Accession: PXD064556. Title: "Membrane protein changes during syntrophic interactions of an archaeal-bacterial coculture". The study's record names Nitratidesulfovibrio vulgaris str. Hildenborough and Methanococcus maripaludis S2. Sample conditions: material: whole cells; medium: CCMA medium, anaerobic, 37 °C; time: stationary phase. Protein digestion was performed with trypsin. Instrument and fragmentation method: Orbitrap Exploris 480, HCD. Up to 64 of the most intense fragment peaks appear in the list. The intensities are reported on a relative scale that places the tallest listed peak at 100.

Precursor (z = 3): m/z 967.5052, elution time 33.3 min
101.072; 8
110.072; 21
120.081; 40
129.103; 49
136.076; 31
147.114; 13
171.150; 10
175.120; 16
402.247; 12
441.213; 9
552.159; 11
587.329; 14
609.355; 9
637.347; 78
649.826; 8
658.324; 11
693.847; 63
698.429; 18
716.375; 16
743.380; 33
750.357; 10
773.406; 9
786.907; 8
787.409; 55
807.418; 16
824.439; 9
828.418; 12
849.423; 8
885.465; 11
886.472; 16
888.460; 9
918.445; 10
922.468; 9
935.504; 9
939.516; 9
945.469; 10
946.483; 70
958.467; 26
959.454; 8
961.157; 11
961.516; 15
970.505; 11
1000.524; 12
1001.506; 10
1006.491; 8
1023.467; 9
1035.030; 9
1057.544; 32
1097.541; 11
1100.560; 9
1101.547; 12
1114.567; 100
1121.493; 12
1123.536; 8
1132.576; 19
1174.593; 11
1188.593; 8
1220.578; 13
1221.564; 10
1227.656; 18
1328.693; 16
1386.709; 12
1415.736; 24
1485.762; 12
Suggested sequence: RGLFYPPDPGSQAVSTLGGNVAENAGGLR
Chance of being right: 99%
Next best: none in contention
Elemental formula: C126H198N38O41
Precursor error: +12.4 ppm
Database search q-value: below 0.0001
Residues the ladder does not order: R1-Y5, P6-D8, P9-G10, S11-Q12, N24-A25, G26-L28
Fragment annotation:
101.072 immonium Q
120.081 immonium F
136.076 immonium Y
175.120 y1
402.247 y4
441.213 internal PGSQA
587.329 y6
609.355 a5
637.347 b5
658.324 b12²⁺
693.847 b13²⁺
716.375 y7
743.380 b14²⁺
786.907 b15²⁺
787.409 y8
828.418 b16-H2O²⁺
886.472 y9
922.468 b18²⁺
946.483 b8
1000.524 y10
1057.544 y11
1097.541 y12-NH3
1100.560 b10
1114.567 y12
1132.576 y24²⁺
1227.656 y13
1328.693 y14
1415.736 y15
1485.762 b14